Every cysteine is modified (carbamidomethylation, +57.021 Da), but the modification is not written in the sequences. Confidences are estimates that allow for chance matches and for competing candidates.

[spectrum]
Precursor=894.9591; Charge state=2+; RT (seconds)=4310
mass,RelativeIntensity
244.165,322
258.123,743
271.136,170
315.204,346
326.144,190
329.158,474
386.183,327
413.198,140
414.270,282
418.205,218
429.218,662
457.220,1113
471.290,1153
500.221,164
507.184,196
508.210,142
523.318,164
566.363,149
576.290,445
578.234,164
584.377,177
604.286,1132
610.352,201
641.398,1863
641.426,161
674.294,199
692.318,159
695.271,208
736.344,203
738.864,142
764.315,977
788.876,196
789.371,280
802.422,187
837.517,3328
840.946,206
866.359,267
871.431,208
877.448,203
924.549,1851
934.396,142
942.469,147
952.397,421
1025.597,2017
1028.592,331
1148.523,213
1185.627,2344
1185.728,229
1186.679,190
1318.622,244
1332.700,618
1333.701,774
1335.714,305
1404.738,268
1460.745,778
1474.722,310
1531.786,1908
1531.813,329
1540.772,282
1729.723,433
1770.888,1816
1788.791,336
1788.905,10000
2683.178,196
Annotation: y2 at 244.165, b2 at 258.123, y3 at 315.204, b3 at 329.158, b4 at 386.183, y4 at 414.270, b5 at 457.220, y5 at 471.290, a6 at 576.290, y6 at 584.377, b6 at 604.286, y7 at 641.398, b7 at 764.315, y9 at 837.517, y10 at 924.549, b9-H2O at 934.396, b9 at 952.397, y11 at 1025.597, b11 at 1148.523, y12 at 1185.627, b13 at 1318.622, y13 at 1332.700, y13 iso1 at 1333.701, y15 at 1460.745, b15 at 1474.722, y16 at 1531.786, precursor at 1788.905
What it could be:
  WAAGAFCTSPVGLGVAPK | 99%
PTMs: only the fixed ones | Precursor error: +0.4 ppm | Intensity explained: 77% | Bond coverage: 14 of 17

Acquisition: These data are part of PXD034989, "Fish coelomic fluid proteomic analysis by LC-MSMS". Proteins were subjected to digestion with trypsin. Acquisition was done on timsTOF Pro.